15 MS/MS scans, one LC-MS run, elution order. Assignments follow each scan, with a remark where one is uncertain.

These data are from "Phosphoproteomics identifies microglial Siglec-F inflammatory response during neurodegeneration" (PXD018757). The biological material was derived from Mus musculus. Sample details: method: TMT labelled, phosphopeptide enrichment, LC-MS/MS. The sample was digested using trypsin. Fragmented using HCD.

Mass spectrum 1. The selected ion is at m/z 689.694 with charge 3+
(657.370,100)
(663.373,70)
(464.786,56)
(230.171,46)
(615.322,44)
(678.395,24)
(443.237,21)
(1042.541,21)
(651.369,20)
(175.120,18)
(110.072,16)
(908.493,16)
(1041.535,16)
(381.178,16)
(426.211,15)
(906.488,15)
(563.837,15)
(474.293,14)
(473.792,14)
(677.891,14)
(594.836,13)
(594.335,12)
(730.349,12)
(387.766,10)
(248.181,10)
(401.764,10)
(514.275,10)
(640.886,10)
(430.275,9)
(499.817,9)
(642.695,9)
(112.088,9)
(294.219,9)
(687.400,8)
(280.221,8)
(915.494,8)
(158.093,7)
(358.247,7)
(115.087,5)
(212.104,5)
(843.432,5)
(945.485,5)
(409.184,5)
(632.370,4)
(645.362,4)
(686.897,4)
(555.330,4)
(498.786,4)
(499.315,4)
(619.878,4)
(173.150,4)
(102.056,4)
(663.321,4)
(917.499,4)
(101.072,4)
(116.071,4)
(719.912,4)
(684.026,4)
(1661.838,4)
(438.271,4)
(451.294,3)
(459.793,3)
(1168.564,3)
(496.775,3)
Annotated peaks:
175.120 y1
443.237 y4
514.275 y5
615.322 y6
730.349 y7
843.432 y8
1041.535 y10
294.219 b1^2+
358.247 b2^2+
401.764 b3^2+
430.275 b4^2+
158.093 y1-NH3
426.211 y4-NH3
464.786 b5-H3PO4^2+
563.837 b7-H3PO4^2+
677.891 b9-H3PO4^2+
684.026 precursor-NH3^3+
101.072 immonium Q
112.088 immonium R-NH3
230.171 intact tag
Putative IDs:
* (tmt)-K(tmt)QSGS(ph)PTLDTAPNGR (99%)
Protein: Sodium-dependent neutral amino acid transporter B(0)AT2 (Slc6a15, Q8BG16); Residues: 697-711; Organism: Mus musculus

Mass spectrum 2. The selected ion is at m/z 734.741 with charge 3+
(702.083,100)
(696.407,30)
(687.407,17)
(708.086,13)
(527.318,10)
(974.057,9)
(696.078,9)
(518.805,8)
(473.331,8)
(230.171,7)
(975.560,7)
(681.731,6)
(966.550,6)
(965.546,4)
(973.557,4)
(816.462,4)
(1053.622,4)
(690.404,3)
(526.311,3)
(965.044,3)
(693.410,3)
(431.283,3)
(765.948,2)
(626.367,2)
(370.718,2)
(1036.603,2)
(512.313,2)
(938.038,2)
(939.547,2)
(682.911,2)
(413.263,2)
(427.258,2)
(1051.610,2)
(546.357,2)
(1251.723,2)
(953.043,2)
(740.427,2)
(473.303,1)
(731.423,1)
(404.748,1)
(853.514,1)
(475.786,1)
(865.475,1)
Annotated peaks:
473.331 y2
1053.622 y7
527.318 y7^2+
1251.723 y9
626.367 y9^2+
682.911 y10^2+
473.303 b2
939.547 y6-NH3
1036.603 y7-NH3
518.805 y7-NH3^2+
765.948 y12-H3PO4^2+
740.427 b5-H3PO4
370.718 b5-H3PO4^2+
853.514 b6-H3PO4
427.258 b6-H3PO4^2+
475.786 b7-H3PO4^2+
1051.610 b8-H3PO4
526.311 b8-H3PO4^2+
816.462 b13-H3PO4^2+
546.357 a3
702.083 precursor-H3PO4^3+
230.171 intact tag
Putative IDs:
* (tmt)-SRTPS(ph)LPTPPTREPK(tmt) (70%)
* (tmt)-SRT(ph)PSLPTPPTREPK(tmt) (30%)
Protein: Microtubule-associated protein tau (Mapt, P10637); Residues: 502-516; Organism: Mus musculus

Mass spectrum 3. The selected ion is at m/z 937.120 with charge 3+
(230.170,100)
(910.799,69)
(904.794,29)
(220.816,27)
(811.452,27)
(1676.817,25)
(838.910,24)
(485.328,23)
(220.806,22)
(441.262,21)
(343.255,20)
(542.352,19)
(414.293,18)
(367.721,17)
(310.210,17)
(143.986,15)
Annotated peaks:
310.210 y3^2+
367.721 y4^2+
343.255 b1
414.293 b2
485.328 b3
542.352 b4
811.452 b7-H3PO4
230.170 intact tag
Putative IDs:
* (tmt)-LAAGAES(ph)PQPASGNSPSEDDRSK(tmt) (55%)
* (tmt)-LAAGAESPQPASGNS(ph)PSEDDRSK(tmt) (15%)
* (tmt)-LAAGAESPQPASGNSPS(ph)EDDRSK(tmt) (10%)
* (tmt)-LAAGAESPQPAS(ph)GNSPSEDDRSK(tmt) (5%)
Protein: Protein kinase C epsilon type (Prkce, P16054); Residues: 323-345; Organism: Mus musculus

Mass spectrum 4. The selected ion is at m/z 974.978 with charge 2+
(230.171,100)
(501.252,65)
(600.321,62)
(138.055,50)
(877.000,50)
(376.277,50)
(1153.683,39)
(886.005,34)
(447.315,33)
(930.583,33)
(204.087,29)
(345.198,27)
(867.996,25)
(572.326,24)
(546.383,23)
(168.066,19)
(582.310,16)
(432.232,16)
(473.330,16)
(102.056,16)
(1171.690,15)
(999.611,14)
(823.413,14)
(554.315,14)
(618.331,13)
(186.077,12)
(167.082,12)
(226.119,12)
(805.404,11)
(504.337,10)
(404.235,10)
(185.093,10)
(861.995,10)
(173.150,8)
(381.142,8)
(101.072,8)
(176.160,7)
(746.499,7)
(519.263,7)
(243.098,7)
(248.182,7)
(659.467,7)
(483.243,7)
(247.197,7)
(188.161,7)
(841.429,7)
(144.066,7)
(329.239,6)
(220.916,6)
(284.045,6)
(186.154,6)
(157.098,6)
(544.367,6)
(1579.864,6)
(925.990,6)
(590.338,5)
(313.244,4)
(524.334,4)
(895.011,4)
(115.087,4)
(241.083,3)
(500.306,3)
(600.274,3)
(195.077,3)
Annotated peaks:
376.277 y1
447.315 y2
546.383 y3
659.467 y4
746.499 y5
930.583 y7
345.198 b1
432.232 b2
999.611 y8-H3PO4
500.306 y8-H3PO4^2+
1153.683 y10-H3PO4
501.252 b3-H3PO4
600.321 b4-H3PO4
404.235 a2
925.990 precursor-H3PO4^2+
230.171 intact tag
Putative IDs:
* (tmt)-DSS(ph)VPGS(ph)PSSIVAK(tmt) (85%)
* (tmt)-DSS(ph)VPGSPS(ph)SIVAK(tmt) (5%)
* (tmt)-DSSVPGS(ph)PS(ph)SIVAK(tmt) (5%)
Protein: Dematin (Dmtn, Q9WV69); Residues: 20-33; Organism: Mus musculus

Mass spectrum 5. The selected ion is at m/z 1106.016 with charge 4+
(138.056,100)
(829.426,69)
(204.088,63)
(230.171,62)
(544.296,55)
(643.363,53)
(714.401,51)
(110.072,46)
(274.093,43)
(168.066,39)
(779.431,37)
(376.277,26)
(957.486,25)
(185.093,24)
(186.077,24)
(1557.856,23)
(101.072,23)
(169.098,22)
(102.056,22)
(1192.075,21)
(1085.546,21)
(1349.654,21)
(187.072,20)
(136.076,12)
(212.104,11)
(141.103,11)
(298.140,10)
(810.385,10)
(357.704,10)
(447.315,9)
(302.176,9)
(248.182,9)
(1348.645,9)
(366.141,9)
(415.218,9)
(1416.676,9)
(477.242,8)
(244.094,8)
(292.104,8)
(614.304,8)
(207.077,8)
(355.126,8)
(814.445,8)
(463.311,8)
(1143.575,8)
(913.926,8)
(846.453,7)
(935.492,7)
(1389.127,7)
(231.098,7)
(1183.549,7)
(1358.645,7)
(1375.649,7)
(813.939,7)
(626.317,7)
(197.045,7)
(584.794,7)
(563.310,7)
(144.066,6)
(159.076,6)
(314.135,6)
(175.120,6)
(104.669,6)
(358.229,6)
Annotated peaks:
376.277 y1
447.315 y2
358.229 b1
544.296 b3
643.363 b4
714.401 b5
829.426 b6
957.486 b7
1085.546 b8
1416.676 b11
1557.856 y10-H3PO4
779.431 y10-H3PO4^2+
298.140 int. PAE
101.072 immonium Q
102.056 immonium E
230.171 intact tag
Putative IDs:
* (tmt)-QADVADQQTTELPAENGETENQS(ph)PAS(ph)EEEK(tmt)EAK(tmt) (70%)
* (tmt)-QADVADQQTTELPAENGET(ph)ENQSPAS(ph)EEEK(tmt)EAK(tmt) (10%)
* (tmt)-QADVADQQT(ph)TELPAENGETENQSPAS(ph)EEEK(tmt)EAK(tmt) (5%)
Protein: Non-histone chromosomal protein HMG-14 (Hmgn1, P18608); Residues: 62-94; Organism: Mus musculus

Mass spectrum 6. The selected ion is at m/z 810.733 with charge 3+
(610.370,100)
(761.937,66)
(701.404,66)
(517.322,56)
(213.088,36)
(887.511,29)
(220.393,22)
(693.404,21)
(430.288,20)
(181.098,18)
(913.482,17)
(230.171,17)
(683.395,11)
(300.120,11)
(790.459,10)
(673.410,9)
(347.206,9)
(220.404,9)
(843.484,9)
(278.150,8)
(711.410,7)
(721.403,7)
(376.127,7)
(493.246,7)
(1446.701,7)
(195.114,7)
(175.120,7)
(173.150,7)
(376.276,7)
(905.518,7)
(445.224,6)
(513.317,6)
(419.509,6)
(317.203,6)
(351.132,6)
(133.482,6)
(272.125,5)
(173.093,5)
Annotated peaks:
175.120 y1
513.317 y4
610.370 y5
493.246 y8^2+
317.203 b1
430.288 b2
517.322 b3
701.404 b5
913.482 b7
693.404 y6-H3PO4
347.206 y6-H3PO4^2+
790.459 y7-H3PO4
887.511 y8-H3PO4
683.395 b5-H2O
673.410 a5
173.093 int. TA
195.114 int. PP
213.088 int. PD
272.125 int. SPS
300.120 int. SPD
376.127 int. PPT(ph)
230.171 intact tag
Putative IDs:
* (tmt)-SLSPSPDSSTAADPPT(ph)PPQLR (98%)
Protein: Pleckstrin homology domain containing, family A member 5 (Plekha5, E9Q6H8); Residues: 1241-1261; Organism: Mus musculus

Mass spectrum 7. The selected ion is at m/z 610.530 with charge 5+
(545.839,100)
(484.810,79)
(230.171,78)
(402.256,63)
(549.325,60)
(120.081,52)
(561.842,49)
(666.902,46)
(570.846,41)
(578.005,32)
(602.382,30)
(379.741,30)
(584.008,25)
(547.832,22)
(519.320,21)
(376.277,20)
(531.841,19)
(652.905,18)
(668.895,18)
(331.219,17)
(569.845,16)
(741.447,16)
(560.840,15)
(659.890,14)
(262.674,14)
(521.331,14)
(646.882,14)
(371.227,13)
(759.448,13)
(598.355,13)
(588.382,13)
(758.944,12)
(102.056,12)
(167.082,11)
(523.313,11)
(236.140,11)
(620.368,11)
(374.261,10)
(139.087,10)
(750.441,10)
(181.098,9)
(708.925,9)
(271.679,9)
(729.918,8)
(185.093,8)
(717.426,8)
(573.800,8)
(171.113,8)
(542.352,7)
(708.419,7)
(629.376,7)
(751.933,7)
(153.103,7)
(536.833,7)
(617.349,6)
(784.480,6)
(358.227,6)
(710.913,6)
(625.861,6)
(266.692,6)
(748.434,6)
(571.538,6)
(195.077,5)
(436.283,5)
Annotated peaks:
376.277 y1
266.692 y2^2+
379.741 y4^2+
436.283 y5^2+
484.810 y6^2+
331.219 b1
402.256 b2
549.325 b3
545.839 b6^2+
602.382 b7^2+
666.902 b8^2+
717.426 b9^2+
741.447 y4-NH3
371.227 y4-NH3^2+
519.320 y7-H3PO4^2+
569.845 y8-H3PO4^2+
620.368 y9-H3PO4^2+
668.895 y10-H3PO4^2+
536.833 b6-H2O^2+
708.419 b9-H2O^2+
758.944 b10-H3PO4^2+
374.261 a2
521.331 a3
167.082 int. PS-H2O
185.093 int. PS
542.352 int. PSK(tmt)
784.480 int. PSK(tmt)LE
102.056 immonium E
120.081 immonium F
230.171 intact tag
708.925 b9-H2O^2+ iso1
759.448 b10-H3PO4^2+ iso1
Putative IDs:
* (tmt)-TAFPSK(tmt)LETT(ph)PTTS(ph)PLPERK(tmt) (80%)
* (tmt)-TAFPSK(tmt)LET(ph)TPTTS(ph)PLPERK(tmt) (15%)
Protein: Leucine-rich repeat-containing protein 7 (Lrrc7, Q80TE7); Residues: 856-875; Organism: Mus musculus

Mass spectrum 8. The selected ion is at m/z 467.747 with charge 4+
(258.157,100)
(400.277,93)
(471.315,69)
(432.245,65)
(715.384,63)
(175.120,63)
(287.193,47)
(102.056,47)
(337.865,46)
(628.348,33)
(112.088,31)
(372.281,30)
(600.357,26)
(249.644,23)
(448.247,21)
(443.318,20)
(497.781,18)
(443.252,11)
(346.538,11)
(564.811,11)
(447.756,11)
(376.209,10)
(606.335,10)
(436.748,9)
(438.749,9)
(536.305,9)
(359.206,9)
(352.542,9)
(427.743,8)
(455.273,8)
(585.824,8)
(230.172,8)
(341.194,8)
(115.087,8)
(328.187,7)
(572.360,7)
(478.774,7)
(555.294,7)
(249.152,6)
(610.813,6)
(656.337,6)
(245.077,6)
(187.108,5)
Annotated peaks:
175.120 y1
258.157 y4^2+
287.193 b1
400.277 b2
471.315 b3
600.357 b4
715.384 b5
536.305 b8^2+
249.152 y4-H2O^2+
249.644 y4-NH3^2+
478.774 y8-H3PO4^2+
585.824 y10-H3PO4^2+
628.348 b10-H3PO4^2+
372.281 a2
443.318 a3
572.360 a4
443.252 precursor-H3PO4^4+
245.077 int. ED
341.194 int. PSR
359.206 int. TRT
102.056 immonium E
112.088 immonium R-NH3
230.172 intact tag
Putative IDs:
* (tmt)-GLAEDVTRTT(ph)PSRR (60%)
* (tmt)-GLAEDVTRT(ph)TPSRR (15%)
* (tmt)-GLAEDVT(ph)RTTPSRR (15%)
* (tmt)-GLAEDVTRTTPS(ph)RR (5%)
Protein: Paralemmin-1 (Palm, Q9Z0P4); Residues: 257-270; Organism: Mus musculus

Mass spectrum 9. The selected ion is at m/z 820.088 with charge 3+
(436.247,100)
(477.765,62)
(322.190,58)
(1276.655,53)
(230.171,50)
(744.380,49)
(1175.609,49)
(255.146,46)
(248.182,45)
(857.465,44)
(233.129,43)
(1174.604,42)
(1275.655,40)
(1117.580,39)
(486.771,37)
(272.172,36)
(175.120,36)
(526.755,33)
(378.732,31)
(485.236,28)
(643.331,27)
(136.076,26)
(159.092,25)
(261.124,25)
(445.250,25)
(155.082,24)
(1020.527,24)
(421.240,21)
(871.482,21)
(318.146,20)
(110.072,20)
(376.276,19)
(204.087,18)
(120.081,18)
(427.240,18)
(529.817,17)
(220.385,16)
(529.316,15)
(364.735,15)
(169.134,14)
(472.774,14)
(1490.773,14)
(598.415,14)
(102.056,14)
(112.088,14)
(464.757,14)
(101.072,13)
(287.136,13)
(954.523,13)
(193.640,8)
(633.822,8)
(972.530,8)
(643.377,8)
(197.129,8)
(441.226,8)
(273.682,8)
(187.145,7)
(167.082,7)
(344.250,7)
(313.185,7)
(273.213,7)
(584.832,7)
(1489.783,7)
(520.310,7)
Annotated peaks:
175.120 y1
272.172 y2
643.331 y5
744.380 y6
857.465 y7
1020.527 y8
1117.580 y9
1174.604 y10
1275.655 y11
1489.783 y13
193.640 b1^2+
485.236 b6^2+
255.146 y2-NH3
441.226 y3-NH3
643.377 b4-H3PO4
322.190 b4-H3PO4^2+
378.732 b5-H3PO4^2+
871.482 b6-H3PO4
436.247 b6-H3PO4^2+
972.530 b7-H3PO4
486.771 b7-H3PO4^2+
526.755 b7-H2O^2+
633.822 b9-H2O^2+
155.082 int. GP
233.129 int. PY-CO
261.124 int. PY
287.136 int. TGQ
318.146 int. GPY
101.072 immonium Q
112.088 immonium R-NH3
136.076 immonium Y
159.092 immonium W
230.171 intact tag
1175.609 y10 iso1
1276.655 y11 iso1
Putative IDs:
* (tmt)-RTSS(ph)LDTITGPYLTGQWPR (70%)
* (tmt)-RTS(ph)SLDTITGPYLTGQWPR (20%)
* (tmt)-RT(ph)SSLDTITGPYLTGQWPR (5%)
Protein: Glucocorticoid-induced transcript 1 protein (Glcci1, Q8K3I9); Residues: 160-178; Organism: Mus musculus

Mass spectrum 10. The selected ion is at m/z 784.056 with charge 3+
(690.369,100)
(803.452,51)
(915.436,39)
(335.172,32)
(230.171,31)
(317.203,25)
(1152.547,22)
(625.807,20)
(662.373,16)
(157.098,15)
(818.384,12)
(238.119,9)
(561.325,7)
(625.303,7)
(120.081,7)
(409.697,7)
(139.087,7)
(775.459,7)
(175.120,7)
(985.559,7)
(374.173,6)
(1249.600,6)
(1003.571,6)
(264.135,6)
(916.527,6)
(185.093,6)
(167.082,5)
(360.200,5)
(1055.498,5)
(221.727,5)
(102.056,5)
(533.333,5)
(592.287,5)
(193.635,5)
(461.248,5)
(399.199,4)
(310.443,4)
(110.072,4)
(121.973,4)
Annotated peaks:
175.120 y1
360.200 y3
461.248 y4
592.287 y5
818.384 y7
409.697 y7^2+
915.436 y8
317.203 b1
561.325 b3
690.369 b4
803.452 b5
1003.571 b7
1055.498 y10-H3PO4
1152.547 y11-H3PO4
1249.600 y12-H3PO4
625.303 y12-H3PO4^2+
985.559 b7-H2O
533.333 a3
662.373 a4
775.459 a5
157.098 int. SP-CO
167.082 int. SP-H2O
185.093 int. SP
374.173 int. PFE
102.056 immonium E
120.081 immonium F
230.171 intact tag
Putative IDs:
* (tmt)-SPFEIISPPAS(ph)PPEMTGQR (99%)
Protein: Microtubule-associated protein 1A (Map1a, Q9QYR6); Residues: 1762-1780; Organism: Mus musculus

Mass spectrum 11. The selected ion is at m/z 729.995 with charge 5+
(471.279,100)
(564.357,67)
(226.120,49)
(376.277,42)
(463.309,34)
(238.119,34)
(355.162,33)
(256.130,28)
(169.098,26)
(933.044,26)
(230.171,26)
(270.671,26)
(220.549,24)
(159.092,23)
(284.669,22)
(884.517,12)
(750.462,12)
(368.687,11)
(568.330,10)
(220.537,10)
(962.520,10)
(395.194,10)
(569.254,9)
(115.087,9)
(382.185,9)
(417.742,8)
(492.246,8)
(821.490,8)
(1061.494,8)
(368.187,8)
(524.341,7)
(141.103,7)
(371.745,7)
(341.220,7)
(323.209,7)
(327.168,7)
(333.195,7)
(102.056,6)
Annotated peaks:
376.277 y1
463.309 y2
564.357 y3
750.462 y5
821.490 y6
569.254 b3
323.209 y4-H2O^2+
471.279 b3-H3PO4
568.330 b4-H3PO4
962.520 b8-H3PO4
141.103 int. PA-CO
169.098 int. PA
226.120 int. PQ
238.119 int. PAS-H2O
256.130 int. PAS
355.162 int. PQE
395.194 int. PPAE
492.246 int. PPPAE
102.056 immonium E
159.092 immonium W
230.171 intact tag
Putative IDs:
* (tmt)-SAT(ph)PPPAEPASLPQEPPK(tmt)AFSWASVTSK(tmt) (75%)
* (tmt)-S(ph)ATPPPAEPASLPQEPPK(tmt)AFSWASVTSK(tmt) (15%)
Protein: Ras GTPase-activating protein-binding protein 2 (G3bp2, P97379); Residues: 225-252; Organism: Mus musculus

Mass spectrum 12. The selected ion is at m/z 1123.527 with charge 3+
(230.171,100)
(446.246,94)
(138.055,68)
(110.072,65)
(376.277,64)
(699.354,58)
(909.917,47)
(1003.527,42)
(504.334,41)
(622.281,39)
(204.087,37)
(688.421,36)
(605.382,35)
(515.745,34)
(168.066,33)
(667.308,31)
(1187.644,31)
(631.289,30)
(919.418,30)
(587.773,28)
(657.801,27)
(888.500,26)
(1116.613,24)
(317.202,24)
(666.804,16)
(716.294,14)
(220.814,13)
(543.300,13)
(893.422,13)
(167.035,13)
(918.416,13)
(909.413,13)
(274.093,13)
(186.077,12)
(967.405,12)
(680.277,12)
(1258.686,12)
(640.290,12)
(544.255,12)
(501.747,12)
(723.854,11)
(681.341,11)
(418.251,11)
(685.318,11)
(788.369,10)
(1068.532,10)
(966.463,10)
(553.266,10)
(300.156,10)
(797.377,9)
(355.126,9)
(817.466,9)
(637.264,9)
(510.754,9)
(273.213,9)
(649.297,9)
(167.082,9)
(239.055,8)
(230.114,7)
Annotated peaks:
376.277 y1
504.334 y2
605.382 y3
317.202 b1
446.246 b2
543.300 b3
967.405 b16^2+
688.421 y4-CH4SO
817.466 y5-CH4SO
888.500 y6-CH4SO
1003.527 y7-CH4SO
1116.613 y8-CH4SO
1187.644 y9-CH4SO
1258.686 y10-CH4SO
699.354 b5-H3PO4
640.290 b11-H3PO4^2+
680.277 b11-H2O^2+
918.416 b16-H3PO4^2+
418.251 a2
300.156 int. DLA
110.072 immonium H
230.171 intact tag
Putative IDs:
* (tmt)-SEPSS(ph)PDHGSSAIEQDLAALDAEM(ox)TQK(tmt) (70%)
* (tmt)-SEPS(ph)SPDHGSSAIEQDLAALDAEM(ox)TQK(tmt) (20%)

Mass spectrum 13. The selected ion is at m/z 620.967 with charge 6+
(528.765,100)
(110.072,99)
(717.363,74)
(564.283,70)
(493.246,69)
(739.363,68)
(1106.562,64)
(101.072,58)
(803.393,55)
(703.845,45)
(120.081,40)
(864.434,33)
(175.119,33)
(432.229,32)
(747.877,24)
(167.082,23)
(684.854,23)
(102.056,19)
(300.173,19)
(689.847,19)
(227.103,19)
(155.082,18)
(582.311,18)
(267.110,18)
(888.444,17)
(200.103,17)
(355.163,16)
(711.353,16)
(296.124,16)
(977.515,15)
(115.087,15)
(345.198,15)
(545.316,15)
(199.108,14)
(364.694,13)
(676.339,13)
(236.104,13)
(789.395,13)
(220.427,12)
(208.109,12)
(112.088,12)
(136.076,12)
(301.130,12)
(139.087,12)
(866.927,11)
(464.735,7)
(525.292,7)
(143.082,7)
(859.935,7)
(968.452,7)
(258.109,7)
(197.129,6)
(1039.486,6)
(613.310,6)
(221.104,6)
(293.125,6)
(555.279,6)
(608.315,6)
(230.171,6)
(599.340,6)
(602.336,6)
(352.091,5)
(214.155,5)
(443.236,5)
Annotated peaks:
175.119 y1
599.340 y6
300.173 y6^2+
364.694 y7^2+
464.735 y9^2+
493.246 y10^2+
528.765 y11^2+
564.283 y12^2+
684.854 y14^2+
345.198 b1
432.229 b2
545.316 b3
602.336 b4
717.363 b5
864.434 b6
977.515 b7
1106.562 b8
703.845 b10^2+
739.363 b11^2+
803.393 b12^2+
859.935 b13^2+
888.444 b14^2+
525.292 y5-NH3
582.311 y6-NH3
711.353 y7-NH3
968.452 y10-NH3
1039.486 y11-NH3
555.279 y12-H2O^2+
676.339 y14-NH3^2+
789.395 y16-NH3^2+
613.310 b9-H2O^2+
115.087 int. AA-CO
143.082 int. AA
155.082 int. GP
199.108 int. PE-CO
200.103 int. AQ
227.103 int. PE
258.109 int. EQ
267.110 int. EH
301.130 int. HY
352.091 int. PSS(ph)
355.163 int. PEQ
101.072 immonium Q
102.056 immonium E
110.072 immonium H
112.088 immonium R-NH3
120.081 immonium F
136.076 immonium Y
230.171 intact tag
Putative IDs:
* (tmt)-DSLGDFIEHYAQLGPSS(ph)PEQLAAGAEEGGGPRR (75%)
* (tmt)-DSLGDFIEHYAQLGPS(ph)SPEQLAAGAEEGGGPRR (25%)
Protein: Transcriptional regulator protein Pur-beta (Purb, O35295); Residues: 97-129; Organism: Mus musculus

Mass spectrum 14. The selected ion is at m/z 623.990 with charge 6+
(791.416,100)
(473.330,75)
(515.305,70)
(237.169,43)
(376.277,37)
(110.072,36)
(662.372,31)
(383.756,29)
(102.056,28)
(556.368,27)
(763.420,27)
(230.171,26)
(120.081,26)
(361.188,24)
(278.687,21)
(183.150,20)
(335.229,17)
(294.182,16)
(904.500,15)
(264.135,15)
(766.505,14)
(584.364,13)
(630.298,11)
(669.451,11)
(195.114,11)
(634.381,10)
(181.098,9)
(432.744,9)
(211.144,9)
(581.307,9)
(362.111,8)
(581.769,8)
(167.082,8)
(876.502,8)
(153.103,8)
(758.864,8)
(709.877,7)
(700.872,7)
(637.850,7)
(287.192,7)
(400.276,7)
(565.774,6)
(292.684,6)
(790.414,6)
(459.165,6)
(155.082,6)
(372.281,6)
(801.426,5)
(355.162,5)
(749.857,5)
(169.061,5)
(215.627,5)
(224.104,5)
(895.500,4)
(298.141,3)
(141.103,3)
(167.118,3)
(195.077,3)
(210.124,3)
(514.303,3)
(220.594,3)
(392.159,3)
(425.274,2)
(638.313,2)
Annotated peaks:
376.277 y1
473.330 y2
237.169 y2^2+
432.744 y5^2+
287.192 b1
400.276 b2
515.305 b3
662.372 b4
791.416 b5
904.500 b6
556.368 y3-H3PO4
278.687 y3-H3PO4^2+
669.451 y4-H3PO4
335.229 y4-H3PO4^2+
766.505 y5-H3PO4
383.756 y5-H3PO4^2+
372.281 a2
634.381 a4
763.420 a5
876.502 a6
155.082 int. GP
167.118 int. PP-CO
183.150 int. IP-CO
195.114 int. PP
211.144 int. IP
298.141 int. PAE
355.162 int. GPAE
362.111 int. PPS(ph)
392.159 int. PLT(ph)
459.165 int. PPPS(ph)
102.056 immonium E
110.072 immonium H
120.081 immonium F
230.171 intact tag
Putative IDs:
* (tmt)-GLDFEIPPPS(ph)PPLNLHELSGPAEGTPLT(ph)PK(tmt) (55%)
* (tmt)-GLDFEIPPPSPPLNLHELSGPAEGT(ph)PLT(ph)PK(tmt) (20%)
* (tmt)-GLDFEIPPPSPPLNLHELS(ph)GPAEGTPLT(ph)PK(tmt) (15%)
Protein: SRC kinase signaling inhibitor 1 (Srcin1, Q9QWI6); Residues: 924-953; Organism: Mus musculus

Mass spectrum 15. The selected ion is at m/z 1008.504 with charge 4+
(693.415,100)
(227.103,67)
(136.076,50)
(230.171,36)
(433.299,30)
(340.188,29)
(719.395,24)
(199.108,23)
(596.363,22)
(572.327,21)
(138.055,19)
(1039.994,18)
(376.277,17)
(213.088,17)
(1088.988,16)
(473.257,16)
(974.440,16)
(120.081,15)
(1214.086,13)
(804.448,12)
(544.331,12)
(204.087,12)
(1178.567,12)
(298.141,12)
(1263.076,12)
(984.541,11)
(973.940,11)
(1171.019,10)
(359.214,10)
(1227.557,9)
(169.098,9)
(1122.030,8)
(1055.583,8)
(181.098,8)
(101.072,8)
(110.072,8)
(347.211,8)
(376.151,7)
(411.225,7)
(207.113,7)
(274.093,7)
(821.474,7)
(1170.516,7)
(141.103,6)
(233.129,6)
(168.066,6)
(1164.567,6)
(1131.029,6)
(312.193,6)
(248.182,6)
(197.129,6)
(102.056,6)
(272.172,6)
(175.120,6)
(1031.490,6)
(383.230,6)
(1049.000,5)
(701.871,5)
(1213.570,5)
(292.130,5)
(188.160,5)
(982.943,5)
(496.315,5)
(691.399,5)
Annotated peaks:
376.277 y1
433.299 y2
596.363 y3
693.415 y4
347.211 y4^2+
821.474 y5
984.541 y6
1055.583 y7
359.214 b1
473.257 b2
572.327 b3
719.395 b4
982.943 b15^2+
1088.988 b17^2+
1170.516 b18^2+
804.448 y5-NH3
701.871 b11-NH3^2+
973.940 b15-H2O^2+
974.440 b15-NH3^2+
1039.994 b17-H3PO4^2+
544.331 a3
691.399 a4
141.103 int. AP-CO
169.098 int. AP
199.108 int. PE-CO
213.088 int. PD
227.103 int. PE
292.130 int. YQ
298.141 int. APE
340.188 int. PEI
376.151 int. PDY
411.225 int. IAPE
101.072 immonium Q
102.056 immonium E
120.081 immonium F
136.076 immonium Y
230.171 intact tag
1171.019 b18^2+ iso1
Putative IDs:
* (tmt)-ENVFPGSTTRTFC(cam)GT(ph)PDYIAPEIIAYQPYGK(tmt) (30%)
* (tmt)-ENVFPGS(ph)TTRTFC(cam)GTPDYIAPEIIAYQPYGK(tmt) (30%)
* (tmt)-ENVFPGST(ph)TRTFC(cam)GTPDYIAPEIIAYQPYGK(tmt) (15%)
* (tmt)-ENVFPGSTT(ph)RTFC(cam)GTPDYIAPEIIAYQPYGK(tmt) (10%)
Protein: Protein kinase C gamma type (Prkcg, P63318); Residues: 504-534; Organism: Mus musculus